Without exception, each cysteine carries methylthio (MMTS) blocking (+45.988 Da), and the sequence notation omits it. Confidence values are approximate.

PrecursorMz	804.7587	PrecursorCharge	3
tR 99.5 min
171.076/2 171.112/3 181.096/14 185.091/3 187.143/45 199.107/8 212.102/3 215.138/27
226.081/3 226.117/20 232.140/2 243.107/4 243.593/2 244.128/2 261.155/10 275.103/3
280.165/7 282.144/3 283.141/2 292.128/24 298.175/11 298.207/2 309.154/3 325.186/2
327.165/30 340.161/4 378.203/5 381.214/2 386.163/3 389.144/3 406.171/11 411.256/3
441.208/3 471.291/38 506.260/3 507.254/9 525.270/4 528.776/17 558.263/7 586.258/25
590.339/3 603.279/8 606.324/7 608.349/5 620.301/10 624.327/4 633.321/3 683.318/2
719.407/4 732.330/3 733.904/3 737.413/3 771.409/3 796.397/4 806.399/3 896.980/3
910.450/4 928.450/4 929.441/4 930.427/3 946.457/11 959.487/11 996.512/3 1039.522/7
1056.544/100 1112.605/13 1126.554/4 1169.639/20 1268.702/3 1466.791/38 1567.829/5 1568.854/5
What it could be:
1) TLYQNPQTPTVLPSTYHPINK | 0.99
Mods: none
Monoisotopic mass: 2411.2485 Da
Precursor error: +2.4 ppm
Intensity explained: 84%
Bond coverage: 14 of 20
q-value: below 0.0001
Protein's organism: Saccharomyces cerevisiae
Peak assignments: 171.112 internal-TP-CO; 181.096 internal-TP-H2O; 185.091 internal-PS; 187.143 a2; 199.107 internal-TP; 212.102 internal-NP; 215.138 b2; 226.117 internal-PQ; 243.107 internal-QN; 244.128 y2-NH3; 261.155 y2; 280.165 internal-PTV-H2O; 292.128 internal-YQ; 298.175 internal-PTV; 309.154 internal-PQT-H2O; 325.186 internal-PIN; 327.165 internal-PQT; 340.161 internal-QNP; 378.203 b3; 406.171 internal-YQN; 411.256 internal-PTVL; 441.208 internal-NPQT; 471.291 y4; 506.260 b4; 528.776 y9++; 586.258 internal-PSTYH; 603.279 b5-NH3; 608.349 y5; 620.301 b5; 733.904 y13++; 771.409 y6; 896.980 y16++; 928.450 b8-H2O; 929.441 b8-NH3; 946.457 b8; 959.487 y8; 1039.522 y9-NH3; 1056.544 y9; 1126.554 b10-H2O; 1169.639 y10; 1268.702 y11; 1466.791 y13; 1567.829 y14

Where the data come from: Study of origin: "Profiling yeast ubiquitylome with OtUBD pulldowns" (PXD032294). Organism of origin: Saccharomyces cerevisiae. The sample: material: whole cell lysate, affinity pulldown eluate; medium: YPD; time: mid-exponential phase. The sample was digested using trypsin. The experiment used Q Exactive as its mass spectrometer.